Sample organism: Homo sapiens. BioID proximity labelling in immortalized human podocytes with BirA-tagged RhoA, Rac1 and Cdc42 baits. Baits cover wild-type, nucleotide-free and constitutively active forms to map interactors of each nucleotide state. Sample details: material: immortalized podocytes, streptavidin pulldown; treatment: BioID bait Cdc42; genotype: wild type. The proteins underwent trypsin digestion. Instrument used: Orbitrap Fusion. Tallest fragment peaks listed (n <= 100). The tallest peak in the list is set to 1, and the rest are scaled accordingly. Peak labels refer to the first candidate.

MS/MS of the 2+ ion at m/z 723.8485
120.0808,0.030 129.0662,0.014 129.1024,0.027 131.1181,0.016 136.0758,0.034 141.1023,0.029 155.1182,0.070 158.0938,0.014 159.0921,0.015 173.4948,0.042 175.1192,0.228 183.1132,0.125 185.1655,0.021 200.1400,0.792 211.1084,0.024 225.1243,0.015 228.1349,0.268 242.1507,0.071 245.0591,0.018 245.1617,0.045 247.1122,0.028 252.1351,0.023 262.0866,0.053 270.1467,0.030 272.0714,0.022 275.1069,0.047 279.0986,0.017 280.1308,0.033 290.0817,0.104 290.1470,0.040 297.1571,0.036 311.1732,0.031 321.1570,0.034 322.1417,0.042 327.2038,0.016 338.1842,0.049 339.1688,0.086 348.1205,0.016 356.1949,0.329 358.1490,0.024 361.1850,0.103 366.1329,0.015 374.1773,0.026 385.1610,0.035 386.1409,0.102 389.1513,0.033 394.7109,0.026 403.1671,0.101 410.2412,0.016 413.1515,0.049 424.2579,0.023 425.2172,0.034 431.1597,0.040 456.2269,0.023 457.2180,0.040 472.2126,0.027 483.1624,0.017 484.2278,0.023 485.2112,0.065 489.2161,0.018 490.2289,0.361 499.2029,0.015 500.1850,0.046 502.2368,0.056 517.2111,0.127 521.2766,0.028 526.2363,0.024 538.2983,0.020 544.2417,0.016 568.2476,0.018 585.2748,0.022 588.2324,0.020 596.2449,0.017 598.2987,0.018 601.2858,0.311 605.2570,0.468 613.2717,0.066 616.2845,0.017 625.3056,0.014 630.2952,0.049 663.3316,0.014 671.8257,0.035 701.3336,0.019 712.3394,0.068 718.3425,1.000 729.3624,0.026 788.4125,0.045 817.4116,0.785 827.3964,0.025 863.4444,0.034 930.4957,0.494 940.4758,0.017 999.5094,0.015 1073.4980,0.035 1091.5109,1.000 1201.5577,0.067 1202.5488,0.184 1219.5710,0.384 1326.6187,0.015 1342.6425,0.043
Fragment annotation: y1+ +R at 175.12, y2+ +D at 290.15, y3+ +A at 361.19, y4+ +E at 490.23, y5+ +D at 605.26, y6+ +I at 718.34, y7+ +V at 817.41, y8+ +L at 930.50, y9+ +C(cm) at 1091.51, y10+ +Q at 1219.57, b2+ +NL at 228.13, b3+ +Q at 356.19, b4+ +C(cm) at 517.21, b5+ +L at 630.30, b6+ +V at 729.36, y1-NH3+ at 158.09, y5-NH3+ at 588.23, y9-H2O+ at 1073.50, y10-H2O+ at 1201.56, y10-NH3+ at 1202.55, y10-H2O++ at 601.29, b2-NH3+ at 211.11, b3-H2O+ at 338.18, b3-NH3+ at 339.17, b4-H2O+ at 499.20, b4-NH3+ at 500.19, b5-NH3+ at 613.27, b6-NH3+ at 712.34, a2+ at 200.14, a4+ at 489.22, int(LQ) at 242.15, int(C(cm)L-CO) at 247.11, int(QC(cm)-CO) at 262.09, int(C(cm)L) at 275.11, int(QC(cm)) at 290.08, int(C(cm)LV) at 374.18, int(LQC(cm)) at 403.17, int(QC(cm)LV) at 502.24
Likeliest peptide: NLQC(cm)LVIDEADR
Confidence in the match: 0.99
Also possible: none found
Molecular formula: C59H99N17O23S | Calculated mass: 1445.6820 Da | Intensity explained: 81% | Bond coverage: 10 of 11 | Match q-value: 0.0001 | Protein match: ATP-dependent RNA helicase DDX18 (DDX18, Q9NVP1) | Neutral mass: 1445.682 Da